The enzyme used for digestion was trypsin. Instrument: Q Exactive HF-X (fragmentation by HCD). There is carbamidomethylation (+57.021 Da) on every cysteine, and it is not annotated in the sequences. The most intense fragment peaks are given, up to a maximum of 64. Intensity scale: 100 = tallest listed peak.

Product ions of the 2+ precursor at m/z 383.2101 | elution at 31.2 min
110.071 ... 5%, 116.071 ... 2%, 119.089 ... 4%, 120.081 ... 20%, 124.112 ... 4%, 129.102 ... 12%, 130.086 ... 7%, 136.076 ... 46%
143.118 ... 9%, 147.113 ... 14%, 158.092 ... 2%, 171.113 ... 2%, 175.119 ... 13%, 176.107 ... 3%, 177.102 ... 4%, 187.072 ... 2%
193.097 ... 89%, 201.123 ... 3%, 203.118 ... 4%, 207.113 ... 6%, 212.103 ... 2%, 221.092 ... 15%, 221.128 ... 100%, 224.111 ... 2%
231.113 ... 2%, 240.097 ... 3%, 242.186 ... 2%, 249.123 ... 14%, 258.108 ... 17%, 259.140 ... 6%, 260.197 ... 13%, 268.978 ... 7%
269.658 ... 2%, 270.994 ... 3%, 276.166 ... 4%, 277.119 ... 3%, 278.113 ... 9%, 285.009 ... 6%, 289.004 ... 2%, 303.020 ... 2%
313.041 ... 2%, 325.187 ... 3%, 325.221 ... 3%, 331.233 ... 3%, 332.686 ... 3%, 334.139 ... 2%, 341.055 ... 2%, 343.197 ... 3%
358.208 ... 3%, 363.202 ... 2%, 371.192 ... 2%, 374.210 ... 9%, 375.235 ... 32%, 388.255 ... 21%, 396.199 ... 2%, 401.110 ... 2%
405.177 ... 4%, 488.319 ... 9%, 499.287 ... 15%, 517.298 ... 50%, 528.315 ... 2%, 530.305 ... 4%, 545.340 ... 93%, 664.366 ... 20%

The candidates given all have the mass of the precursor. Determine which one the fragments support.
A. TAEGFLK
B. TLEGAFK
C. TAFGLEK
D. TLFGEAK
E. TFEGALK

TFEGALK, listed as E. In terms of matched b and y ions, the counts are 4 for A, 3 for B, 3 for C, 3 for D and 8 for E.

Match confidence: 99%
Annotated peaks:
120.081	imm. F
129.102	y1-H2O
130.086	y1-NH3
147.113	y1
221.128	a2
231.113	b2-H2O
240.097	internal-EGA-H2O
242.186	y2-H2O
249.123	b2
258.108	internal-EGA
260.197	y2
331.233	y3
332.686	y6 2+
334.139	internal-FEG
371.192	internal-EGAL
388.255	y4
405.177	internal-FEGA
499.287	y5-H2O
517.298	y5
664.366	y6